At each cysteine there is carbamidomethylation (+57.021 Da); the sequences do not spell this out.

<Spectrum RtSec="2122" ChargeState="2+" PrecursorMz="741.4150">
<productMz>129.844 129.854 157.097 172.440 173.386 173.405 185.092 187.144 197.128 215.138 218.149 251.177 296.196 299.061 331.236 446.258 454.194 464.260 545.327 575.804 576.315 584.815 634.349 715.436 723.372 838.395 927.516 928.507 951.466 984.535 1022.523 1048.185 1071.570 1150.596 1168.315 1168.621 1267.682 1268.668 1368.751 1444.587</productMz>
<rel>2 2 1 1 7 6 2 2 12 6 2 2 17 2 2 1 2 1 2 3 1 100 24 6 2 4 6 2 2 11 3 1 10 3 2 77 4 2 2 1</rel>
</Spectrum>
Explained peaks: 584.815 y12++, 1168.621 y12, 634.349 y13++, 296.196 b3-H2O, 197.128 b2-H2O, 984.535 y10, 1071.570 y11, 927.516 y9, 215.138 b2, 715.436 y7, 1267.682 y13, 575.804 y12-H2O++, 1150.596 y12-H2O, 454.194 internal PSGPD, 187.144 a2, 218.149 y2, 545.327 y5, 185.092 internal PS, 331.236 y3, 1368.751 y14, 464.260 y9++, 446.258 y4, 157.097 internal PS-CO
Peptide: ITVPSGPDGLVDLAK
Confidence: very high
PTMs: none
Share of listed intensity explained: 88%
Bond coverage: 11 of 14
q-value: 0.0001
Protein's organism: Ferrimicrobium acidiphilum
Observed mass: 1480.815 Da
Cleavage: one end was not made by the enzyme

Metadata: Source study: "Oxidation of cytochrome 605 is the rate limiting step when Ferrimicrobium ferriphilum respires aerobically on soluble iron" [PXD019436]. Origin (species): Ferrimicrobium acidiphilum DSM 19497. Recorded for this sample: run type: fraction series; strain: DSM 19497; material: cells; fraction: basic reverse phase fraction 10. Proteins were digested with trypsin. MS2 spectra: HCD, acquired on Orbitrap Fusion.